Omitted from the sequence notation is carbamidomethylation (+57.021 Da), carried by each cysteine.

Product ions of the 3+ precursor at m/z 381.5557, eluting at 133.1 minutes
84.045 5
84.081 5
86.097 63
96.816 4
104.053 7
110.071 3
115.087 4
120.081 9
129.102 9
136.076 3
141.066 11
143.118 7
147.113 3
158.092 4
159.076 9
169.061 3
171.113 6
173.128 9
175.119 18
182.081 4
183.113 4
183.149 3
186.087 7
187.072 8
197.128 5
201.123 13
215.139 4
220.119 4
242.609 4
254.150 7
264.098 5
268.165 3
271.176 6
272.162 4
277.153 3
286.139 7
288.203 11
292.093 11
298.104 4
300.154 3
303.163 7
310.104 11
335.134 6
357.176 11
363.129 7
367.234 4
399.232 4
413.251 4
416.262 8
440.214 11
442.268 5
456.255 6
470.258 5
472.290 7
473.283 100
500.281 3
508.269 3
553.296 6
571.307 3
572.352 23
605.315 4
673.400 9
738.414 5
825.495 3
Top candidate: ADLGLTVGQIR [confident]
Modified residues: none | Theoretical neutral mass: 1141.6455 Da | Precursor mass error: -0.2 ppm | Observed mass: 1141.645 Da | Order not fixed by the main ion series: A1-D2
Matched peaks:
84.045 5 Q-NH3 immonium
84.081 5 unassigned
86.097 63 L/I immonium
96.816 4 unassigned
104.053 7 unassigned
110.071 3 unassigned
115.087 4 unassigned
120.081 9 unassigned
129.102 9 unassigned
136.076 3 unassigned
141.066 11 unassigned
143.118 7 internal LG-CO
147.113 3 unassigned
158.092 4 y1-NH3
159.076 9 a2
169.061 3 b2-H2O
171.113 6 internal LG
173.128 9 internal TV-CO
175.119 18 y1
182.081 4 unassigned
183.113 4 internal TV-H2O
183.149 3 unassigned
186.087 7 internal GQ
187.072 8 b2
197.128 5 internal LT-H2O
201.123 13 internal TV
215.139 4 internal LT
220.119 4 unassigned
242.609 4 unassigned
254.150 7 unassigned
264.098 5 unassigned
268.165 3 unassigned
271.176 6 y2-NH3
272.162 4 a3
277.153 3 unassigned
286.139 7 internal DLG
288.203 11 y2
292.093 11 unassigned
298.104 4 unassigned
300.154 3 b3
303.163 7 unassigned
310.104 11 unassigned
335.134 6 unassigned
357.176 11 b4
363.129 7 unassigned
367.234 4 unassigned
399.232 4 y3-NH3
413.251 4 y8-H2O++
416.262 8 y3
440.214 11 unassigned
442.268 5 a5
456.255 6 y4-NH3
470.258 5 b5
472.290 7 unassigned
473.283 100 y4
500.281 3 unassigned
508.269 3 unassigned
553.296 6 b6-H2O
571.307 3 b6
572.352 23 y5
605.315 4 unassigned
673.400 9 y6
738.414 5 unassigned
825.495 3 y8-H2O

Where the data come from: Conditions of this sample: organism: Synechococcus; treatment: uninfected. enzyme=trypsin. Instrument and fragmentation method: Q Exactive, HCD.